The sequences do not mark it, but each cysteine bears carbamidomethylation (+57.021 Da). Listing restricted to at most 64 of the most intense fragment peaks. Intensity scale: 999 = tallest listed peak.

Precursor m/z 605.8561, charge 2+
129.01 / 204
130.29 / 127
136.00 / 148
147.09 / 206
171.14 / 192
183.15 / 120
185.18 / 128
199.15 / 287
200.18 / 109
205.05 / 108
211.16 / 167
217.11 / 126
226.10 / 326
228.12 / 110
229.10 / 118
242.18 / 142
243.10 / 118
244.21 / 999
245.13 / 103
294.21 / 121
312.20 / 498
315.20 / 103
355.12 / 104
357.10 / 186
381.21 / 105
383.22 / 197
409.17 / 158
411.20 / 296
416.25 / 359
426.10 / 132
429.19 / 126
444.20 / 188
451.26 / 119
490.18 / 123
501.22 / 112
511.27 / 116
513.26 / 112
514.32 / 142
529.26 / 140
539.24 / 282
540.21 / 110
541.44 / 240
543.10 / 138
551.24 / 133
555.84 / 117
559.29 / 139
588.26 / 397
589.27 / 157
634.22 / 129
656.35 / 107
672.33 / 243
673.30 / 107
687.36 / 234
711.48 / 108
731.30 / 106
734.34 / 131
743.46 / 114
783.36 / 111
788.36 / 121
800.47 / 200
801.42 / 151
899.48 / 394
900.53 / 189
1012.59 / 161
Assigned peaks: 147.09 (y1), 244.21 (y2), 357.10 (y3), 444.20 (y4), 559.29 (y5), 672.33 (y6), 800.47 (y7), 899.48 (y8), 1012.59 (y9), 199.15 (b2), 312.20 (b3), 411.20 (b4), 539.24 (b5), 226.10 (y2-H2O), 783.36 (y7-NH3), 294.21 (b3-H2O), 171.14 (a2), 383.22 (a4), 540.21 (b5 isotope), 673.30 (y6 isotope), 900.53 (y8 isotope)
Best hit: TPLVQLN(+0.98)SIPK
Conf.: confident, 99%
Other candidates: none found
Formula: C55H95N13O17; Calculated mass: 1209.6969 Da; Mass error: +0.6 ppm; Cleavages seen: 9 of 10; Source protein: Cysteine synthase (Tery_1235, Q116I9); Residues: 14-24; Measured neutral mass: 1209.698 Da

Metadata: The sample derives from Trichodesmium erythraeum IMS101. The sample: strain: IMS101. The peptides come from proteins digested with trypsin. Instrument of acquisition: Orbitrap Fusion. Expect fragment mass errors of up to 0.5 m/z.